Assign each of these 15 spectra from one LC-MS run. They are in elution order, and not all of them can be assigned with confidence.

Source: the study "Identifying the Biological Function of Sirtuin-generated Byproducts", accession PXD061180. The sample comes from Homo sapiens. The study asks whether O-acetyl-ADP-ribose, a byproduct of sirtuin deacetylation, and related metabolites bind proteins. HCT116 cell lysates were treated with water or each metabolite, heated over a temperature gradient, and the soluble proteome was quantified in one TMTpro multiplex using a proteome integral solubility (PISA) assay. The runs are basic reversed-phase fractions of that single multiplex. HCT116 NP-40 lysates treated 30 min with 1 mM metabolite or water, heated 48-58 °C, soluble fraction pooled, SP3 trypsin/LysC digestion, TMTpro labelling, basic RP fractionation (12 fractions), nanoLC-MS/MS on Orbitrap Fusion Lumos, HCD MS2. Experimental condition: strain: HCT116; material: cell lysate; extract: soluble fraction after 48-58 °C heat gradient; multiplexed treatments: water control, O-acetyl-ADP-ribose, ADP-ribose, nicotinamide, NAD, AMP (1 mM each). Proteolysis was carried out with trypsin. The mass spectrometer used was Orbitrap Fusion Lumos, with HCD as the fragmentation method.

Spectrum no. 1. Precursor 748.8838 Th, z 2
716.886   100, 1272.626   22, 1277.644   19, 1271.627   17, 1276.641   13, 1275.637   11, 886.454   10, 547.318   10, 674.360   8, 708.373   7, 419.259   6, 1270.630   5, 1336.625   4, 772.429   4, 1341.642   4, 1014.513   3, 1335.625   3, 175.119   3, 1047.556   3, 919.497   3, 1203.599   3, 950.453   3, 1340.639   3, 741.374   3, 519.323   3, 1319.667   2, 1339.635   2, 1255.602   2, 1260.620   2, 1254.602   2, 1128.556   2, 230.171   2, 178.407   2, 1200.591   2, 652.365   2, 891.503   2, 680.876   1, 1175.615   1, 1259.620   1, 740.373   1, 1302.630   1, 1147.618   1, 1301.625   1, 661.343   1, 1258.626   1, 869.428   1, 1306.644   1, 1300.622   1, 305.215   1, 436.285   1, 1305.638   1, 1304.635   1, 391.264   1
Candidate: (tmtpro)-NQPQFQQM(ox)R, 90%
PTMs: a TMTpro tag on the N-terminus and oxidation on M8
Formula: C57[13C]7H102N18[15N]2O19S
Monoisotopic mass: 1495.7526 Da
Peak identities: 716.89: precursor-CH4SO^2 | 886.45: y(7)-CH4SO | 547.32: b(2) | 419.26: b(1) | 772.43: b(4) | 1014.51: y(8)-CH4SO | 175.12: y(1) | 1047.56: b(6) | 919.50: b(5) | 950.45: y(7) | 519.32: a(2) | 891.50: a(5) | 1175.62: b(7) | 740.37: precursor-NH3^2 | 1147.62: a(7) | 661.34: y(5)-CH4SO | 1306.64: b(8)-H2O 13C2 | 305.22: cleaved tag | 1305.64: b(8)-H2O 13C | 1304.64: b(8)-H2O | 391.26: a(1)

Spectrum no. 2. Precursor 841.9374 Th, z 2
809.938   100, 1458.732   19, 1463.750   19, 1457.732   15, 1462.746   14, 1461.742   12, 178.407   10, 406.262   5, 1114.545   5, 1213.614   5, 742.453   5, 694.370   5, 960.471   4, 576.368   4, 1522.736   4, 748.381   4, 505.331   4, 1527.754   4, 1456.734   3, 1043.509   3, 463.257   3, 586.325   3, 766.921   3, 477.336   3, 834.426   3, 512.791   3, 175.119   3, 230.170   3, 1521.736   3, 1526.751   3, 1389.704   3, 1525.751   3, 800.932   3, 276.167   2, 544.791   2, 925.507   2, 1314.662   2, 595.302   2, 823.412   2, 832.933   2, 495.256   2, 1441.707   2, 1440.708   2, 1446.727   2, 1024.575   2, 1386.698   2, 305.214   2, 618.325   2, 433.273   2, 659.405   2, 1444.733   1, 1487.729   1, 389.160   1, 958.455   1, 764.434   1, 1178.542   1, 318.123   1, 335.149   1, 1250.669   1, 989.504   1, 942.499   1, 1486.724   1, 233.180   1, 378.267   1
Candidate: (tmtpro)-TVAM(ox)HEVFLC(cam)R, 90%
PTMs: a TMTpro tag on the N-terminus, oxidation on M4 and carbamidomethylation on C10
Formula: C67[13C]7H120N18[15N]2O20S2
Monoisotopic mass: 1681.8605 Da
Peak identities: 809.94: precursor-CH4SO^2 | 406.26: b(1) | 1114.55: y(9)-CH4SO | 1213.61: y(10)-CH4SO | 694.37: y(5) | 960.47: y(7) | 576.37: b(3) | 505.33: b(2) | 1043.51: y(8)-CH4SO | 477.34: a(2) | 175.12: y(1) | 544.79: b(7)^2 | 925.51: b(6)-CH4SO | 595.30: y(4) | 823.41: y(6) | 832.93: precursor-H2O^2 | 495.26: b(6)^2 | 1024.58: b(7)-CH4SO | 305.21: cleaved tag | 618.33: b(8)^2 | 659.41: b(4)-CH4SO | 1178.54: y(9) | 318.12: y(2)-NH3 | 335.15: y(2) | 989.50: b(6) | 378.27: a(1)

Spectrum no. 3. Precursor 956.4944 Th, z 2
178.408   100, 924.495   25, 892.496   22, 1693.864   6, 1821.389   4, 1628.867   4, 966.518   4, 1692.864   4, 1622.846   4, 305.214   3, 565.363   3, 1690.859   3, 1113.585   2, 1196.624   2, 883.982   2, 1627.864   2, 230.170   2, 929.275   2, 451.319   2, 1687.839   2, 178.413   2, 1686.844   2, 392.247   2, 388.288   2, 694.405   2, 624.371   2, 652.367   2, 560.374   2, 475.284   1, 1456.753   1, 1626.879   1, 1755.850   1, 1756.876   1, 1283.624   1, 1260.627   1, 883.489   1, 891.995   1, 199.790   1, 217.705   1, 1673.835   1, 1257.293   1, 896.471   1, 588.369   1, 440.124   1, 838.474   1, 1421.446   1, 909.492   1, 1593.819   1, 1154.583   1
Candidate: (tmtpro)-SM(ox)IM(ox)FGSQENK(tmtpro), 90%
PTMs: a TMTpro tag on the N-terminus, oxidation on M2, oxidation on M4 and a TMTpro tag on K11
Formula: C69[13C]14H136N16[15N]4O26S2
Monoisotopic mass: 1910.9727 Da
Peak identities: 924.50: precursor-CH4SO^2 | 966.52: y(6) | 305.21: cleaved tag | 565.36: y(2) | 1113.59: y(7) | 1196.62: y(8)-CH4SO | 451.32: y(1) | 392.25: b(1) | 694.41: y(3) | 624.37: a(3) | 652.37: b(3) | 475.28: b(2)-CH4SO | 1283.62: b(9)-CH4SO | 1260.63: y(8) | 588.37: b(3)-CH4SO | 909.49: y(5) | 1154.58: b(8)-CH4SO

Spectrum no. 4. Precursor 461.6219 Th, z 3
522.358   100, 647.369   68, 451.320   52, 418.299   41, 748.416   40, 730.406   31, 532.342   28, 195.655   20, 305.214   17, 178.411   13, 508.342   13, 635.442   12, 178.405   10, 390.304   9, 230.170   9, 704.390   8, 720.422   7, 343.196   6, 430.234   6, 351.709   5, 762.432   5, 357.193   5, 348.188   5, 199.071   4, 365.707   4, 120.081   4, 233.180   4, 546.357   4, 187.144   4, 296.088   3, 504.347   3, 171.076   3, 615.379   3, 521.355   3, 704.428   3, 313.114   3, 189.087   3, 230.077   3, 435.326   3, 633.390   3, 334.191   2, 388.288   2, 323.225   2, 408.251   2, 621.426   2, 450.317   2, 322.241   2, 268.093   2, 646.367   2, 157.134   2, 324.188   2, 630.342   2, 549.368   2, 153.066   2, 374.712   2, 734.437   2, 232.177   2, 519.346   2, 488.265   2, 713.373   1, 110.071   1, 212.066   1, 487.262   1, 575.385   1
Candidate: (tmtpro)-INDTIAK(tmtpro), 50%; or (tmtpro)-LNDTLAK(tmtpro), 50%
Leucine and isoleucine cannot be told apart here.
Peak identities (first sequence): 522.36: y(2) | 647.37: b(3) | 451.32: y(1) | 418.30: b(1) | 748.42: b(4) | 730.41: b(4)-H2O | 532.34: b(2) | 305.21: cleaved tag | 635.44: y(3) | 390.30: a(1) | 720.42: a(4) | 504.35: a(2) | 230.08: int. ND | 630.34: b(3)-NH3

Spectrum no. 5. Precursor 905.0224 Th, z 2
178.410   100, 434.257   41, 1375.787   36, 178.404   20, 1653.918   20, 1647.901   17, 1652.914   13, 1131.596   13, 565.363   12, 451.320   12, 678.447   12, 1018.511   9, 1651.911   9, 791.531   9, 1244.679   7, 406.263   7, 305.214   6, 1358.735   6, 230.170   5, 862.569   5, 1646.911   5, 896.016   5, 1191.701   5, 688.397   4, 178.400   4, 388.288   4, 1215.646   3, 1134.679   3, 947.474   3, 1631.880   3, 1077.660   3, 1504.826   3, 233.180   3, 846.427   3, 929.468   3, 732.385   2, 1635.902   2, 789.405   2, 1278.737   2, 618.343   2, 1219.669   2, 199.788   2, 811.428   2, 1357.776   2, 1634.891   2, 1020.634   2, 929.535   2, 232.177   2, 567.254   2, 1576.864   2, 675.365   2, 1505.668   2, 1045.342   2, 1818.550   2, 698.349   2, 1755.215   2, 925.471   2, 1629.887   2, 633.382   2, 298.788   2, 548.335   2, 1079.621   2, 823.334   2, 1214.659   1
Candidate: (tmtpro)-EPSGGGGTALLNK(tmtpro), 99%
PTMs: a TMTpro tag on the N-terminus and a TMTpro tag on K13
Formula: C66[13C]14H135N17[15N]4O25
Monoisotopic mass: 1808.0289 Da
Peak identities: 434.26: b(1) | 1375.79: y(12) | 1131.60: b(10) | 565.36: y(2) | 451.32: y(1) | 678.45: y(3) | 1018.51: b(9) | 791.53: y(4) | 1244.68: b(11) | 406.26: a(1) | 305.21: cleaved tag | 1358.74: b(12) | 862.57: y(5) | 896.02: precursor-H2O^2 | 1191.70: y(10) | 688.40: y(12)^2 | 1134.68: y(9) | 947.47: b(8) | 1077.66: y(8) | 846.43: b(7) | 929.47: b(8)-H2O | 732.39: b(5) | 789.41: b(6) | 1278.74: y(11) | 618.34: b(3) | 1357.78: y(12)-H2O | 1020.63: y(7) | 675.37: b(4) | 548.34: y(2)-NH3

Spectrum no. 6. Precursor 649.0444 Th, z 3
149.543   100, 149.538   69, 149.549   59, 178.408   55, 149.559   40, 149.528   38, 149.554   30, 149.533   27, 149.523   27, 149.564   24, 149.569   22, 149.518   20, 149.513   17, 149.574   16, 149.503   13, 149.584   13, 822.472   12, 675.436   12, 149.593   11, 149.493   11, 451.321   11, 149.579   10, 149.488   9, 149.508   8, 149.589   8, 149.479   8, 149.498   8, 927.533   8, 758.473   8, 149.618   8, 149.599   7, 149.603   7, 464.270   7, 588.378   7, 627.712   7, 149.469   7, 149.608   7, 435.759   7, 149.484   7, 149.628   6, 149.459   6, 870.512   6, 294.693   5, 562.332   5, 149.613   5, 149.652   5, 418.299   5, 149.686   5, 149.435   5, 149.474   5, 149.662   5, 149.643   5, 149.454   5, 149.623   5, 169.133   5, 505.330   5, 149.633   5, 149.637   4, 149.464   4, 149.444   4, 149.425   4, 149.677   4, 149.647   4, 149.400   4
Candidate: (tmtpro)-ISLGM(ox)PVGPNAHK(tmtpro), 90%
PTMs: a TMTpro tag on the N-terminus, oxidation on M5 and a TMTpro tag on K13
Formula: C74[13C]14H147N19[15N]4O23S
Monoisotopic mass: 1944.1112 Da
Peak identities: 822.47: b(5) | 675.44: b(4) | 451.32: y(1) | 927.53: y(6) | 758.47: b(5)-CH4SO | 464.27: y(6)^2 | 588.38: y(2) | 627.71: precursor-CH4SO^3 | 435.76: y(5)^2 | 870.51: y(5) | 294.69: y(2)^2 | 562.33: y(8)^2 | 418.30: b(1) | 505.33: b(2)

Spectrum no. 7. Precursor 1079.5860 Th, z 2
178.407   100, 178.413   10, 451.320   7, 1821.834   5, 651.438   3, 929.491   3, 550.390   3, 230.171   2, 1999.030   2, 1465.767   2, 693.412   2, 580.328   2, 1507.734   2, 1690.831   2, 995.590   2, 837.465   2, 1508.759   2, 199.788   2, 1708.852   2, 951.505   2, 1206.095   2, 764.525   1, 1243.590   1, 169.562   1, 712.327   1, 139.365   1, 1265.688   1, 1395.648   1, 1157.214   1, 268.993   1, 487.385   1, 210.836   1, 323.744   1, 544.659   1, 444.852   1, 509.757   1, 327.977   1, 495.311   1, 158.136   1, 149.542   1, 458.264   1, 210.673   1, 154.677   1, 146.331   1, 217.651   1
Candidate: (tmtpro)-TSSLGSGGPDC(cam)AITVK(tmtpro), 90%
PTMs: a TMTpro tag on the N-terminus, carbamidomethylation on C11 and a TMTpro tag on K16
Formula: C79[13C]14H158N20[15N]4O31S
Monoisotopic mass: 2157.1597 Da
Peak identities: 451.32: y(1) | 651.44: y(3) | 550.39: y(2) | 1465.77: y(12) | 693.41: b(4) | 580.33: b(3) | 1507.73: b(13) | 995.59: y(6) | 837.47: b(6) | 951.51: b(8) | 764.53: y(4)

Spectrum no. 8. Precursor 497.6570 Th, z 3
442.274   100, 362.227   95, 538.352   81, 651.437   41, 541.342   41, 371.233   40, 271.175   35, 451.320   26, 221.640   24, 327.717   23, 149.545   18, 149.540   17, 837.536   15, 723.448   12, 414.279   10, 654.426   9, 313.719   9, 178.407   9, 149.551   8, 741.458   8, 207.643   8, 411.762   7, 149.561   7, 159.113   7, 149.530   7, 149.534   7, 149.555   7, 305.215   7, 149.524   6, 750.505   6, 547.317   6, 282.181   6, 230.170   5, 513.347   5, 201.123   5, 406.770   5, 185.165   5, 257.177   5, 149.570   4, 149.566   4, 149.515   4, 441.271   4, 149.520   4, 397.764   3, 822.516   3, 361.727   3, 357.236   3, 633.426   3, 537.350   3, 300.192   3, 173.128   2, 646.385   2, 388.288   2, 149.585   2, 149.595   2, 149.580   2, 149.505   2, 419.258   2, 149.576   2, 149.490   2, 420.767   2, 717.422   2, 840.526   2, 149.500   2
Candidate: (tmtpro)-HVLSVLSK(tmtpro), 99%
PTMs: a TMTpro tag on the N-terminus and a TMTpro tag on K8
Formula: C56[13C]14H121N13[15N]4O17
Monoisotopic mass: 1489.9477 Da
Peak identities: 442.27: b(1) | 362.23: b(4)-H2O^2 | 538.35: y(2) | 651.44: y(3) | 541.34: b(2) | 371.23: b(4)^2 | 271.18: b(2)^2 | 451.32: y(1) | 221.64: b(1)^2 | 327.72: b(3)^2 | 837.54: y(5) | 723.45: b(4)-H2O | 414.28: a(1) | 654.43: b(3) | 741.46: b(4) | 411.76: b(5)-H2O^2 | 305.22: cleaved tag | 750.51: y(4) | 282.18: int. VLS-H2O | 513.35: a(2) | 201.12: int. LS | 822.52: b(5)-H2O | 633.43: y(3)-H2O | 300.19: int. VLS | 173.13: int. LS-CO | 420.77: b(5)^2 | 840.53: b(5)

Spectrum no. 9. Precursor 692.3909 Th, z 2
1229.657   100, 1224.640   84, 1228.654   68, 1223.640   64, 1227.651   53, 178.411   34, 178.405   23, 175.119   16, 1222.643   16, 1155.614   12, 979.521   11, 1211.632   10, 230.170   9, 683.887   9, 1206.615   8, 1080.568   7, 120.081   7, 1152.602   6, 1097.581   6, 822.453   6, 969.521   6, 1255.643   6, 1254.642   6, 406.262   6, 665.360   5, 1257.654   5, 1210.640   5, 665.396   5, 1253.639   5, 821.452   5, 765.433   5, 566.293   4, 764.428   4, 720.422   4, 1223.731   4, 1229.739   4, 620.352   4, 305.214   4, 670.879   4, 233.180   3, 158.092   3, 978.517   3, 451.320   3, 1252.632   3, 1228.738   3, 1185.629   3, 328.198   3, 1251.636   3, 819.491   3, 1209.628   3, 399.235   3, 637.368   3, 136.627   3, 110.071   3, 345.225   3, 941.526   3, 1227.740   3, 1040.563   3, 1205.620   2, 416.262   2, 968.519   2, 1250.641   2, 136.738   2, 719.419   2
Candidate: (tmtpro)-TC(cam)VVGFAGLR, 90%
PTMs: a TMTpro tag on the N-terminus and carbamidomethylation on C2
Formula: C55[13C]7H103N15[15N]2O16S
Monoisotopic mass: 1382.7665 Da
Peak identities: 175.12: y(1) | 120.08: immonium F | 406.26: b(1) | 665.36: b(3) | 821.45: b(5) | 566.29: b(2) | 764.43: b(4) | 620.35: y(6) | 305.21: cleaved tag | 158.09: y(1)-NH3 | 978.52: y(9) | 328.20: y(3)-NH3 | 399.24: y(4)-NH3 | 637.37: a(3) | 345.23: y(3) | 416.26: y(4) | 968.52: b(6) | 719.42: y(7)

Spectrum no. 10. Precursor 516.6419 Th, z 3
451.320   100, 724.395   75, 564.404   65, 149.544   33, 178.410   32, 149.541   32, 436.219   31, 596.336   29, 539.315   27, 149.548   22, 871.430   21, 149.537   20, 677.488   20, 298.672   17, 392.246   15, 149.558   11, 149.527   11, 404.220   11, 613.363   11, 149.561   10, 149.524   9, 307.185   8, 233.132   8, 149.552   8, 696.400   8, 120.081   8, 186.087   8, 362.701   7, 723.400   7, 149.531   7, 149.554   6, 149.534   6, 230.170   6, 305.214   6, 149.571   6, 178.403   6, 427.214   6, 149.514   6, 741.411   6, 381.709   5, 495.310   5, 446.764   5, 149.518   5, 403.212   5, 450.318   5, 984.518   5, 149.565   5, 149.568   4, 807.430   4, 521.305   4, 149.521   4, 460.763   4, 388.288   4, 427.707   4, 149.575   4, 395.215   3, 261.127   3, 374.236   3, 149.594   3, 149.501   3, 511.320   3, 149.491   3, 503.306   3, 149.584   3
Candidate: (tmtpro)-SFGQM(ox)LLK(tmtpro), 99%
PTMs: a TMTpro tag on the N-terminus, oxidation on M5 and a TMTpro tag on K8
Formula: C58[13C]14H120N12[15N]4O18S
Monoisotopic mass: 1546.9038 Da
Peak identities: 451.32: y(1) | 724.40: b(4) | 564.40: y(2) | 596.34: b(3) | 539.32: b(2) | 871.43: b(5) | 677.49: y(3) | 392.25: b(1) | 233.13: int. M(ox)L-CO | 696.40: a(4) | 120.08: immonium F | 186.09: int. GQ | 305.21: cleaved tag | 495.31: precursor-CH4SO^3 | 984.52: b(6) | 807.43: b(5)-CH4SO | 521.31: b(2)-H2O | 261.13: int. M(ox)L | 511.32: a(2)

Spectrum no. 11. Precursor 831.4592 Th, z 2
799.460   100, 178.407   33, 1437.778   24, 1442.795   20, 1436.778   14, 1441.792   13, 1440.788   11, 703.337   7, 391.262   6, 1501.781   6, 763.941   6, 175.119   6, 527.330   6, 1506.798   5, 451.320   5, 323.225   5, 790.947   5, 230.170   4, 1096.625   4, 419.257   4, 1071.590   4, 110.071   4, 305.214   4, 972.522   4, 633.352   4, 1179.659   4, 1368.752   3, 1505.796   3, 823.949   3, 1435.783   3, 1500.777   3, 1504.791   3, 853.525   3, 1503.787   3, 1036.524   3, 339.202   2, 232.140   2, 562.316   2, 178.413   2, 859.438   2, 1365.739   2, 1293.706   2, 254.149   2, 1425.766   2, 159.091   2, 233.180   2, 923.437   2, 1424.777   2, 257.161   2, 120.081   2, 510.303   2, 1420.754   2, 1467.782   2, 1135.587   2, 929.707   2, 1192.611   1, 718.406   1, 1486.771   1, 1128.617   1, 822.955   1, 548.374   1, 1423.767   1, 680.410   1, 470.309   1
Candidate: (tmtpro)-NM(ox)GWNLVGPVVR, 90%
PTMs: a TMTpro tag on the N-terminus and oxidation on M2
Formula: C68[13C]7H121N19[15N]2O19S
Monoisotopic mass: 1660.9044 Da
Peak identities: 799.46: precursor-CH4SO^2 | 391.26: a(1) | 175.12: y(1) | 527.33: y(5) | 1096.63: y(10) | 419.26: b(1) | 1071.59: b(7)-CH4SO | 305.21: cleaved tag | 972.52: b(6)-CH4SO | 1179.66: y(11)-CH4SO | 853.53: y(8) | 1036.52: b(6) | 859.44: b(5)-CH4SO | 159.09: immonium W | 923.44: b(5) | 257.16: y(2)-NH3 | 510.30: y(5)-NH3 | 1135.59: b(7) | 1192.61: b(8) | 1128.62: b(8)-CH4SO | 470.31: y(4)

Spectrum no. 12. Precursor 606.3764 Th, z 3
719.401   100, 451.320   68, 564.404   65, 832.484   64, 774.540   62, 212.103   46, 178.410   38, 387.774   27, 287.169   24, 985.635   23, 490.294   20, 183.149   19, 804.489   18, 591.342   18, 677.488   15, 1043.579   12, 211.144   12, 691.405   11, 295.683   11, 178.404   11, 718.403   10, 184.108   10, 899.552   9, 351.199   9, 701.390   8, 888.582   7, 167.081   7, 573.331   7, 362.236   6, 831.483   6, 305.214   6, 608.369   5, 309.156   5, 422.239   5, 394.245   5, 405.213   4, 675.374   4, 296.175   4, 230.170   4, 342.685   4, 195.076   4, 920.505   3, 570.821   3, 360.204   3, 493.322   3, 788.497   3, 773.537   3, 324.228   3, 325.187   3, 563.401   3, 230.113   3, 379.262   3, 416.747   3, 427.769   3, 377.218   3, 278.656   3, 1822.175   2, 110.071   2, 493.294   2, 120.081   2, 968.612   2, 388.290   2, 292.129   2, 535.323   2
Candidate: (tmtpro)-GQTQIPNPLLK(tmtpro), 99%
PTMs: a TMTpro tag on the N-terminus and a TMTpro tag on K11
Formula: C70[13C]14H143N17[15N]4O22
Monoisotopic mass: 1816.1068 Da
Peak identities: 719.40: b(4) | 451.32: y(1) | 564.40: y(2) | 832.48: b(5) | 774.54: y(4) | 212.10: int. PN | 387.77: y(4)^2 | 985.64: y(6) | 490.29: b(2) | 183.15: int. IP-CO | 804.49: a(5) | 591.34: b(3) | 677.49: y(3) | 1043.58: b(7) | 211.14: int. IP | 691.41: a(4) | 184.11: int. PN-CO | 701.39: b(4)-H2O | 888.58: y(5) | 573.33: b(3)-H2O | 362.24: b(1) | 305.21: cleaved tag | 309.16: int. PNP | 422.24: int. IPNP | 493.32: y(6)^2 | 324.23: int. PLL | 325.19: int. IPN | 230.11: int. QT | 379.26: y(4)-NH3^2 | 968.61: y(6)-NH3 | 535.32: int. PNPLL

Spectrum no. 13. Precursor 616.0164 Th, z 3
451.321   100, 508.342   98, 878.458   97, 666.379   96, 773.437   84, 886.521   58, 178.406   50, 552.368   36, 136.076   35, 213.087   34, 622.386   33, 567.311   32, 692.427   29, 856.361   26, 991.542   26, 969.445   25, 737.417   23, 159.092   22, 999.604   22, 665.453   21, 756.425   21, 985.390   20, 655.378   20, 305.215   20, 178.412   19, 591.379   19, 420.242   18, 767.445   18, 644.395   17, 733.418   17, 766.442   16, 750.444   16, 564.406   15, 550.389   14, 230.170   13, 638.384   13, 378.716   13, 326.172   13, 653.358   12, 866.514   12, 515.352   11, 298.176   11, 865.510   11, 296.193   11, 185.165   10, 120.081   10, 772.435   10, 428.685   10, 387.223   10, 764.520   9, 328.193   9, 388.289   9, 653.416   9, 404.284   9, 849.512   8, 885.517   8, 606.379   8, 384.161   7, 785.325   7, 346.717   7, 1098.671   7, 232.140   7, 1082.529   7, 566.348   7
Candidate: (tmtpro)-DFVPDIVTM(ox)GK(tmtpro), 99%
PTMs: a TMTpro tag on the N-terminus, oxidation on M9 and a TMTpro tag on K11
Formula: C71[13C]14H138N14[15N]4O24S
Monoisotopic mass: 1845.0203 Da
Peak identities: 451.32: y(1) | 508.34: y(2) | 878.46: b(5) | 666.38: b(3) | 567.31: b(2) | 692.43: y(4)-CH4SO | 991.54: b(6) | 756.43: y(4) | 655.38: y(3) | 305.22: cleaved tag | 591.38: y(3)-CH4SO | 420.24: b(1) | 638.38: a(3) | 378.72: y(4)^2 | 326.17: int. PDI | 296.19: y(3)-CH4SO^2 | 120.08: immonium F | 328.19: y(3)^2 | 346.72: y(4)-CH4SO^2

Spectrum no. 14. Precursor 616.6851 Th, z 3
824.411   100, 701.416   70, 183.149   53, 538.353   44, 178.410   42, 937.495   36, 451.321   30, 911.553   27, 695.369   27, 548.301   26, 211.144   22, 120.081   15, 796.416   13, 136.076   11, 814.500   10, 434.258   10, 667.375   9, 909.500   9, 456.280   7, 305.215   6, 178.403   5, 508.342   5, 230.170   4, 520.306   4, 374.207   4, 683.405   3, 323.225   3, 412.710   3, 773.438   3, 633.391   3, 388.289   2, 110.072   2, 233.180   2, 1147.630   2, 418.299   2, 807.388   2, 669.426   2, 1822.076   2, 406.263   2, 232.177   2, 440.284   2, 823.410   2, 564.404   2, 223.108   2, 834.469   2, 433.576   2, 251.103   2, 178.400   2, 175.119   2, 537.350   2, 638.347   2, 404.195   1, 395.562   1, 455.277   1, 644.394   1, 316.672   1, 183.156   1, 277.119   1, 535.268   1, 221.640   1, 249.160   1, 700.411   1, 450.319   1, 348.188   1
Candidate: (tmtpro)-ENFEIPIYSK(tmtpro), 99%
PTMs: a TMTpro tag on the N-terminus and a TMTpro tag on K10
Formula: C74[13C]14H136N14[15N]4O24
Monoisotopic mass: 1847.0326 Da
Peak identities: 824.41: b(4) | 701.42: y(3) | 183.15: int. IP-CO | 538.35: y(2) | 937.50: b(5) | 451.32: y(1) | 911.55: y(5) | 695.37: b(3) | 548.30: b(2) | 211.14: int. IP | 120.08: immonium F | 796.42: a(4) | 136.08: immonium Y | 814.50: y(4) | 434.26: b(1) | 667.38: a(3) | 909.50: a(5) | 456.28: y(5)^2 | 305.22: cleaved tag | 520.31: a(2) | 374.21: int. PIY | 683.41: y(3)-H2O | 1147.63: b(7) | 807.39: b(4)-NH3 | 406.26: a(1) | 223.11: int. YS-CO | 251.10: int. YS | 277.12: int. FE

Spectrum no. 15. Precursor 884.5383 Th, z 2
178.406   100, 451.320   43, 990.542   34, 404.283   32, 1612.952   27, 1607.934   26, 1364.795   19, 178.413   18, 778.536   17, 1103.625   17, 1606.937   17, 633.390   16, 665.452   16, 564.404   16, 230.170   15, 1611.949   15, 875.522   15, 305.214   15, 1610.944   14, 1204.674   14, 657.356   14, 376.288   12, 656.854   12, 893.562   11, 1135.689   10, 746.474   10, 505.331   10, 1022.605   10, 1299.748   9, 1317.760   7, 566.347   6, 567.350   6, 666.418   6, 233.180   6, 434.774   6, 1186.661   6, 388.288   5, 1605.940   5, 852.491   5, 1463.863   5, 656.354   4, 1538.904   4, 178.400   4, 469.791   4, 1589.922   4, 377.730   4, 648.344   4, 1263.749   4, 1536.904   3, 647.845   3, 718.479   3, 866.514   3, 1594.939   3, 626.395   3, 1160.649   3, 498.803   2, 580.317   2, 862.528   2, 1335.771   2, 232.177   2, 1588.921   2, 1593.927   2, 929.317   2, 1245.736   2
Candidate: (tmtpro)-VTQLEDLTLK(tmtpro), 99%
PTMs: a TMTpro tag on the N-terminus and a TMTpro tag on K10
Formula: C67[13C]14H140N14[15N]4O24
Monoisotopic mass: 1767.0639 Da
Peak identities: 451.32: y(1) | 990.54: b(6) | 404.28: b(1) | 1364.80: y(9) | 778.54: y(4) | 1103.63: b(7) | 633.39: b(3) | 665.45: y(3) | 564.40: y(2) | 875.52: b(5) | 305.21: cleaved tag | 1204.67: b(8) | 376.29: a(1) | 893.56: y(5) | 1135.69: y(7) | 746.47: b(4) | 505.33: b(2) | 1022.61: y(6) | 1299.75: b(9)-H2O | 1317.76: b(9) | 1186.66: b(8)-H2O | 1263.75: y(8) | 718.48: a(4) | 1245.74: y(8)-H2O